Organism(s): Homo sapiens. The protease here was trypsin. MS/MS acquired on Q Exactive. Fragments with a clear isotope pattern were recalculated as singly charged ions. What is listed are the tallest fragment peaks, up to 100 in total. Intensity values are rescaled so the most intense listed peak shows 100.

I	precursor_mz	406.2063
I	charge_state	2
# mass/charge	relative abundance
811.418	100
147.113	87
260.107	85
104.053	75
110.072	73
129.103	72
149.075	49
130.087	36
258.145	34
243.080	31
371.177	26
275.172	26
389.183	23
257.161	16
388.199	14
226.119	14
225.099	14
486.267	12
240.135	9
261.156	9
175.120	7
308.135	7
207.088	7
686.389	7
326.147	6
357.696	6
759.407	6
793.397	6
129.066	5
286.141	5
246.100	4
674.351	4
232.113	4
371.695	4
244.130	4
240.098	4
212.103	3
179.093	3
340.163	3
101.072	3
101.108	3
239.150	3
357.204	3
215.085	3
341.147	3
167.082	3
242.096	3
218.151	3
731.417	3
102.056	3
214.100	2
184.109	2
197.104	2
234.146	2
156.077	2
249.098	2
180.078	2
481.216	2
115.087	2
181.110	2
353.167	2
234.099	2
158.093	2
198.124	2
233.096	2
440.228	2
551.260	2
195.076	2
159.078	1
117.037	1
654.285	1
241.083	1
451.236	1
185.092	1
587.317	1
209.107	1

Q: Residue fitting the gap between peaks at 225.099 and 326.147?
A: For a gap of 101.048, the match is threonine (T), with residue mass 101.048.

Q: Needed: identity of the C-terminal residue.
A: It is lysine (K).

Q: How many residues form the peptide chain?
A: Number of residues: 7.

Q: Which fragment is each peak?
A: 147.11 (y1) | 261.16 (y2) | 486.27 (y4) | 587.32 (y5) | 674.35 (y6) | 225.10 (b2) | 326.15 (b3) | 212.10 (b4++) | 551.26 (b5) | 129.10 (y1-H2O) | 130.09 (y1-NH3) | 244.13 (y2-NH3) | 207.09 (b2-H2O) | 308.14 (b3-H2O) | 197.10 (a2) | 286.14 (STP internal) | 340.16 (PQN internal) | 101.07 (Q immonium) | 101.11 (K immonium) | 110.07 (H immonium)

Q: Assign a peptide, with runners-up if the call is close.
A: HSTPQNK (prob. 0.99)

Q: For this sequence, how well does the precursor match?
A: The calculated value is m/z 406.2065, and the resulting error is -0.5 ppm.

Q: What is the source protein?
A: Deoxynucleotidyltransferase terminal-interacting protein 2 (DNTTIP2, Q5QJE6), residues 339 to 345.

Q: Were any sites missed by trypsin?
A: None present.